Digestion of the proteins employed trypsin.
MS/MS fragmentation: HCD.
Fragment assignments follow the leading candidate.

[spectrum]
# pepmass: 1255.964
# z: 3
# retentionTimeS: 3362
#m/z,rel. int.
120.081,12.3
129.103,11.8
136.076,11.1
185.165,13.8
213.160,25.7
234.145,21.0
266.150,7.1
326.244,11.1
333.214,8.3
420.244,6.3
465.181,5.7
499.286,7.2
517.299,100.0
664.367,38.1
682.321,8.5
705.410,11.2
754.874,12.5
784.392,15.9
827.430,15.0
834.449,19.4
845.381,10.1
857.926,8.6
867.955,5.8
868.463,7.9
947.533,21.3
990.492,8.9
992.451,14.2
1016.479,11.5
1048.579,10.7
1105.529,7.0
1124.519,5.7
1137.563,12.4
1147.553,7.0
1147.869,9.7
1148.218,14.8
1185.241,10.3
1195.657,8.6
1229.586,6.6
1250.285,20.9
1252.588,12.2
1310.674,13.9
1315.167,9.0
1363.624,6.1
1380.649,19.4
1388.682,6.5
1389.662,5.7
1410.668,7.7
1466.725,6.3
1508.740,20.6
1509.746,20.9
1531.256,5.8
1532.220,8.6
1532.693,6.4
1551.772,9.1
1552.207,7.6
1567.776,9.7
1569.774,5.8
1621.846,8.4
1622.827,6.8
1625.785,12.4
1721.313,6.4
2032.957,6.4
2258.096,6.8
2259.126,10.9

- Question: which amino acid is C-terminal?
  Residue: lysine (K).

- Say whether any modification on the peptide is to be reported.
  No, none to report.

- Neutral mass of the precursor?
  3764.870 Da, from (m/z − 1.00728) × 3.

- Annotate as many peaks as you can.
  234.145 y2 +SK; 333.214 y3 +V; 420.244 y4 +S; 517.299 y5 +P; 664.367 y6 +F; 827.430 y7 +Y; 990.492 y8 +Y; 1137.563 y9 +F; 1252.588 y10 +D; 1380.649 y11 +Q; 1508.740 y12 +K; 754.874 y12(2+); 867.955 y14(2+) +LI; 1185.241 y30(3+); 213.160 b2 +IV; 326.244 b3 +I; 705.410 b7; 834.449 b8 +E; 947.533 b9 +L; 1048.579 b10 +T; 1195.657 b11 +F; 1310.674 b12 +D; 1567.776 b14 +QE; 784.392 b14(2+); 857.926 b15(2+) +F; 1016.479 b18(2+) +MAD; 1388.682 b24(2+); 129.103 y1-H2O; 499.286 y5-H2O; 1363.624 y11-NH3; 682.321 y11-NH3(2+); 185.165 a2; 1250.285 p-NH3(3+); 465.181 internal-FMAD; 120.081 immonium F; 136.076 immonium Y; 868.463 y14(2+) iso1; 1509.746 y12 iso1

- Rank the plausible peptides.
  IVIAGNHELTFDQEFMADLIKQDFYYFPSVSK (confidence 0.90)